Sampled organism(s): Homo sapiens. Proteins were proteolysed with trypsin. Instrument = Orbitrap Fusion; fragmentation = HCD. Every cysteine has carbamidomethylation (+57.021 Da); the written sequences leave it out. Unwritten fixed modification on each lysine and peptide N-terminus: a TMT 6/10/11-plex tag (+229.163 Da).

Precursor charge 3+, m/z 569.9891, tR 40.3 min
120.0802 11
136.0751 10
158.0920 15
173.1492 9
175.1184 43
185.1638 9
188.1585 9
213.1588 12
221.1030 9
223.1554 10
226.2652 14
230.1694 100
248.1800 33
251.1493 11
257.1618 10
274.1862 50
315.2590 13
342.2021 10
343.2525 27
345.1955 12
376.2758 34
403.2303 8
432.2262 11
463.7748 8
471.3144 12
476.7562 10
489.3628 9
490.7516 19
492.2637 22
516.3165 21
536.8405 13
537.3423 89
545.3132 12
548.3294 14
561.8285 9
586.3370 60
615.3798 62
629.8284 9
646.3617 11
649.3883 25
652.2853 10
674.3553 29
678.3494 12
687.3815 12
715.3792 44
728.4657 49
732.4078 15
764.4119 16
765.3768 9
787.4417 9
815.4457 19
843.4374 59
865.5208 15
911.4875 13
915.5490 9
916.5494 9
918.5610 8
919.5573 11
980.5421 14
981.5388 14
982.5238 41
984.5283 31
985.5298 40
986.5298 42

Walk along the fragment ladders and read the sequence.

Neutral mass 1706.945 Da (precursor m/z 569.9891, 3+).

The y ions, taken from the C-terminus, build up from water plus a proton (19.018):
y1 175.1184: +156.1006 = R
y2 274.1862: +99.0678 = V
y3 403.2303: +129.0441 = E
y4 516.3165: +113.0862 = L/I
y5 615.3798: +99.0633 = V
y6 728.4657: +113.0859 = L/I
y7 865.5208: +137.0551 = H
Last y ion to whole peptide (MH+): 842.43 = unidentified residues

b ions read from the N-terminal end; the starting point is a proton (1.007):
b1 343.2525: +342.2452 = L/I with the terminal +229.16
b2 471.3144: +128.0619 = Q
b3 586.3370: +115.0226 = D
b4 715.3792: +129.0422 = E
b5 843.4374: +128.0582 = Q

The matched peptide reads IQDEQHLVIEVR and has a calculated mass of 1706.952 Da. The steps do not tell L from I, so the letters chosen there are not shown by the ladders.

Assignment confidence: 99%
Interpreted peaks: 175.12 -> y1; 274.19 -> y2; 403.23 -> y3; 516.32 -> y4; 615.38 -> y5; 728.47 -> y6; 865.52 -> y7; 343.25 -> b1; 471.31 -> b2; 586.34 -> b3; 715.38 -> b4; 843.44 -> b5; 490.75 -> b6(2+); 158.09 -> y1-NH3; 257.16 -> y2-NH3; 674.36 -> y11-H2O(2+); 315.26 -> a1; 687.38 -> a4; 815.45 -> a5; 342.20 -> internal VIE; 230.17 -> cleaved tag